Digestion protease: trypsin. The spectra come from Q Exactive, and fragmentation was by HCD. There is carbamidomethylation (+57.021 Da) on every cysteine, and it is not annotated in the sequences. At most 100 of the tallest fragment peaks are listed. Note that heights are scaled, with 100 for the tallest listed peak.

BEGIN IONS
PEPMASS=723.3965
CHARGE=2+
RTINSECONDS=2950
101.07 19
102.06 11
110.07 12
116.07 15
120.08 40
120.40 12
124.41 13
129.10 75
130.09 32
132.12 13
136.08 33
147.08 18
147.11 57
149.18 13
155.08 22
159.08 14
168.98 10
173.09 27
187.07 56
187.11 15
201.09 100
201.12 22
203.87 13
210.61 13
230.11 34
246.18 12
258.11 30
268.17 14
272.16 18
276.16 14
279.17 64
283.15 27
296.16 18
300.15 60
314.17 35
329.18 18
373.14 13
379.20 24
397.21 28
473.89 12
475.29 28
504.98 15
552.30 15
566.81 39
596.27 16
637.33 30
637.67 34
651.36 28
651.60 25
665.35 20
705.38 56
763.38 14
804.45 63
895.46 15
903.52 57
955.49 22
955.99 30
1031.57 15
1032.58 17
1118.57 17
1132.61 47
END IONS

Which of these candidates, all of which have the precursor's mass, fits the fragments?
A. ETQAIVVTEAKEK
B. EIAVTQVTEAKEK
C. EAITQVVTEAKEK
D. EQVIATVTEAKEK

C, that is, EAITQVVTEAKEK.

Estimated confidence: 99%
Marked peaks:
101.07 → Imm-Q
102.06 → a1
129.10 → y1-H2O
130.09 → y1-NH3
147.11 → y1
173.09 → a2
201.09 → b2
276.16 → y2
296.16 → b3-H2O
314.17 → b3
329.18 → int(TQV)
397.21 → b4-H2O
475.29 → y4
566.81 → y10(2+)
705.38 → y6
804.45 → y7
903.52 → y8
1031.57 → y9
1032.58 → y9 isotope
1132.61 → y10